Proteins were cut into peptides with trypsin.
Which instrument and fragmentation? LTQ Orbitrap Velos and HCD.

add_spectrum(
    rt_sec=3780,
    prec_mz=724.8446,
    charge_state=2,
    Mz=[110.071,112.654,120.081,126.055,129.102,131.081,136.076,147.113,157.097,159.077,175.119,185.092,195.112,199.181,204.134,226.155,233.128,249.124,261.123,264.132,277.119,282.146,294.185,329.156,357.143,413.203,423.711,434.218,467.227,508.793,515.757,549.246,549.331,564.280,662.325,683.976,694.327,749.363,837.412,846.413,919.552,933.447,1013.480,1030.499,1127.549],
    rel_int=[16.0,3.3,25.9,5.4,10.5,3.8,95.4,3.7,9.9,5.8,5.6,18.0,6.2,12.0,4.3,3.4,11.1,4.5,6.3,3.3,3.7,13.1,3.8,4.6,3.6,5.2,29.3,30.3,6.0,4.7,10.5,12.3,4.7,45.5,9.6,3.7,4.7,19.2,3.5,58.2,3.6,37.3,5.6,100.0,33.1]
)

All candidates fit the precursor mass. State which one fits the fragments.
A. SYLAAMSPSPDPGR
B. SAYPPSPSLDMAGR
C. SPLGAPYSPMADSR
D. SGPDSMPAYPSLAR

B
b and y ions matched to peaks: 1 for A, 14 for B, 2 for C and 2 for D.

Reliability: firm
Interpreted peaks: 131.081 is a2, 136.076 is imm Y, 157.097 is internal-PS-CO, 159.077 is b2, 175.119 is y1, 185.092 is internal-PS, 195.112 is internal-PP, 233.128 is internal-YP-CO, 261.123 is internal-YP, 264.132 is internal-PPS-H2O, 282.146 is internal-PPS, 413.203 is internal-PSLD, 423.711 is y8 2+, 434.218 is y4, 467.227 is y9 2+, 515.757 is y10 2+, 549.246 is y5, 564.280 is y11 2+, 662.325 is y6, 749.363 is y7, 846.413 is y8, 933.447 is y9, 1013.480 is y10-NH3, 1030.499 is y10, 1127.549 is y11